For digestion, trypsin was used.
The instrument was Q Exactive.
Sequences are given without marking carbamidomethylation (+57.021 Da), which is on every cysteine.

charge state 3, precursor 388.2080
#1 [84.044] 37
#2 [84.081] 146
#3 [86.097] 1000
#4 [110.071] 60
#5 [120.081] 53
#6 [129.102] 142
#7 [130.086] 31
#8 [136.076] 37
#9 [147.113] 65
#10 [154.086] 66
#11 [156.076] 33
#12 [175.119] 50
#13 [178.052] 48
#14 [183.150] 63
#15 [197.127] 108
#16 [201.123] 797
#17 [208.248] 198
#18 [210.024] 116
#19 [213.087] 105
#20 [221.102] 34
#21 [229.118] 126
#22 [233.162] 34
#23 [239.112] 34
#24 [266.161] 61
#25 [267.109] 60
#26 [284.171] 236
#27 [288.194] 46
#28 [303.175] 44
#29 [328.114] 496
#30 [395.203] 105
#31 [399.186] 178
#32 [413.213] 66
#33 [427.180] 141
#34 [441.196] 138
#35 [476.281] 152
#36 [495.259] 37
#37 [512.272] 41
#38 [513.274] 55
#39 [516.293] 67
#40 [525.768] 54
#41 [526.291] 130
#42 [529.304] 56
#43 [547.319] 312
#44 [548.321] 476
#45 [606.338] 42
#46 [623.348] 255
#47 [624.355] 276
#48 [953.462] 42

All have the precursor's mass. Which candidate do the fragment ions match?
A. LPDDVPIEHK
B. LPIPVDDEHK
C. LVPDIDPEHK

A

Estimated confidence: confident, 99%
Fragment ions:
ion	m/z
imm(E-H2O)	84.04
imm(K-NH3)	84.08
imm(L/I)	86.10
imm(H)	110.07
y_1-H2O	129.10
y_1-NH3	130.09
y_1	147.11
a_2	183.15
y_2-H2O	266.16
y_2	284.17
y_5-H2O++	303.18
internal PDD	328.11
y_3-H2O	395.20
y_3	413.21
internal PDDV	427.18
b_4	441.20
y_4	526.29
y_5	623.35